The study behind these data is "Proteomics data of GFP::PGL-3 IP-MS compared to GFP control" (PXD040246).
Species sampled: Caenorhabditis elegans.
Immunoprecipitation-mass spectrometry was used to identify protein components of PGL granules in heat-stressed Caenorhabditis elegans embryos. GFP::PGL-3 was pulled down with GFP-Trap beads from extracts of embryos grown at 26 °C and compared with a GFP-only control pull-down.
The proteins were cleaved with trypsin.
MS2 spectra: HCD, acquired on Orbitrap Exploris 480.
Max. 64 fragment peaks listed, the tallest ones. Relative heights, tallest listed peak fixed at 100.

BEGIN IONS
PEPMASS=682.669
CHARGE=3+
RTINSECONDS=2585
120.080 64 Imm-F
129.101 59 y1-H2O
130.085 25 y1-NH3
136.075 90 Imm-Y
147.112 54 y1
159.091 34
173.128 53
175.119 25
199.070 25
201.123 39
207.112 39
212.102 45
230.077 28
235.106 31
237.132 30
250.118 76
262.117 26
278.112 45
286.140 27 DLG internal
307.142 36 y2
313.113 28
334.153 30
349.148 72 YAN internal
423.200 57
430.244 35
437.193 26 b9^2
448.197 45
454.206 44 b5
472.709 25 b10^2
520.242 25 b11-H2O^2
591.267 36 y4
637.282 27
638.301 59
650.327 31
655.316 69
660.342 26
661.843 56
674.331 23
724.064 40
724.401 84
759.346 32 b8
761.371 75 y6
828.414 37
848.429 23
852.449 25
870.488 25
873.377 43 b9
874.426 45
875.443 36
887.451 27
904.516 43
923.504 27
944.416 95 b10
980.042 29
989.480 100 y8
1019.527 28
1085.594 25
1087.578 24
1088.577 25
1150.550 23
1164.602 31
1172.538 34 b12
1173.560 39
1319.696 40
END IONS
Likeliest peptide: GTSAHAYANALDLGLHFC(+57.02)K
Est. probability: 0.99
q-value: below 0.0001; Protein match: Nuclear Pore complex Protein (npp-3, Q21436); Species: Caenorhabditis elegans; Precursor neutral mass: 2044.985 Da; Order not fixed by the main ion series: G1-H5, A6-A8, G14-L15, H16-F17